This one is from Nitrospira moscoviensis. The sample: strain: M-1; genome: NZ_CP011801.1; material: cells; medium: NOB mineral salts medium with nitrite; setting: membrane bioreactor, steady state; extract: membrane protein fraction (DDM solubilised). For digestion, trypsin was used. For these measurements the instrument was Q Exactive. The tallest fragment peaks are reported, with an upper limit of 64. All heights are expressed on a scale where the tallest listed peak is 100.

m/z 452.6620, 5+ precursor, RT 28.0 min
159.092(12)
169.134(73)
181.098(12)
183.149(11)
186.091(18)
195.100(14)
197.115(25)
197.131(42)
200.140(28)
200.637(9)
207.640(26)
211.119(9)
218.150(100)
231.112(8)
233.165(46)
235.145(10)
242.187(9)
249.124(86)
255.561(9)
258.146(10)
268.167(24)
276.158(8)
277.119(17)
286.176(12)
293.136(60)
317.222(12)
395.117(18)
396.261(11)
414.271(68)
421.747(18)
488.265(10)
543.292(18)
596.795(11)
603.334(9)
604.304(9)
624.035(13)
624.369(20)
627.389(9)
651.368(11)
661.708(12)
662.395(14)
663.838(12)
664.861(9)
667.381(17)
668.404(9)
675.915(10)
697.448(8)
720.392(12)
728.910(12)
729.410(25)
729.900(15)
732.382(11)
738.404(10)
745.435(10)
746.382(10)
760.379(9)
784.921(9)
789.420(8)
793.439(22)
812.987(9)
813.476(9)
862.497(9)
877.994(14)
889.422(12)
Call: IFEFNRQVDRWILKPVAK
Chance of being right: 90%
Other possibilities: none found
Modifications: none; Molecular formula: C107H167N29O25; Theoretical neutral mass: 2258.2688 Da; Mass error: +2.1 ppm; Explained intensity: 31%; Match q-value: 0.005; Organism: Nitrospira moscoviensis; Measured neutral mass: 2258.274 Da; Order not shown by the fragments: I1-E3, F4-W11, I12-K14, A17-K18
Annotation: imm(W) at 159.092 | y2-H2O at 200.140 | y4²⁺ at 207.640 | y2 at 218.150 | a2 at 233.165 | internal-PVA at 268.167 | y3 at 317.222 | y4-H2O at 396.261 | y4 at 414.271 | y15³⁺ at 624.035 | y15³⁺+i at 624.369 | b11²⁺ at 746.382